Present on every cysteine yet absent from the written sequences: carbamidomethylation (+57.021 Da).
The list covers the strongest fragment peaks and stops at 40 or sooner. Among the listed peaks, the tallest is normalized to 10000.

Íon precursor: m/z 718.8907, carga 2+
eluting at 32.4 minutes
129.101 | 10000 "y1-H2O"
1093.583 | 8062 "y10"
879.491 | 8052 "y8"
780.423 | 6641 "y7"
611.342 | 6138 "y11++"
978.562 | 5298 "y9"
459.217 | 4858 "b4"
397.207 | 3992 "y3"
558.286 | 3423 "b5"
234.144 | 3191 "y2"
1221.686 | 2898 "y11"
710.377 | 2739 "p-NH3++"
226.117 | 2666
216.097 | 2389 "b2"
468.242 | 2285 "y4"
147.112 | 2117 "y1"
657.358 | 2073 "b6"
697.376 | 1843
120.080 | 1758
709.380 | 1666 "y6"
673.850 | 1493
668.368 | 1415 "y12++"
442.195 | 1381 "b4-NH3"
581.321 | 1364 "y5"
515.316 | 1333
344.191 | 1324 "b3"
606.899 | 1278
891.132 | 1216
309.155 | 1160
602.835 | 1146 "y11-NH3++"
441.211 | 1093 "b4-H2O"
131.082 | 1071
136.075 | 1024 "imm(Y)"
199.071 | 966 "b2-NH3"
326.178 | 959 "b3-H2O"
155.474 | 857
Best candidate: TNKDVVAQLAYSK
Chance of being right: 99%
Chemical formula: C63H105N17O21
Calculated monoisotopic mass: 1435.7671 Da
Matched intensity: 85%
Backbone bonds with an ion: 12 of 12
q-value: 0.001
Source protein: Large ribosomal subunit protein uL18 (rpl-5, P49405)
Taxon: Caenorhabditis elegans
Residues the ladder does not order: none

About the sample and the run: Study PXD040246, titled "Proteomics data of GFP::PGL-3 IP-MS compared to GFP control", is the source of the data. organism=Caenorhabditis elegans. Sample details: material: embryos; treatment: heat stress (26 °C); extract: GFP-Trap immunoprecipitation. The peptides result from digestion with trypsin. Instrument: Orbitrap Exploris 480, HCD.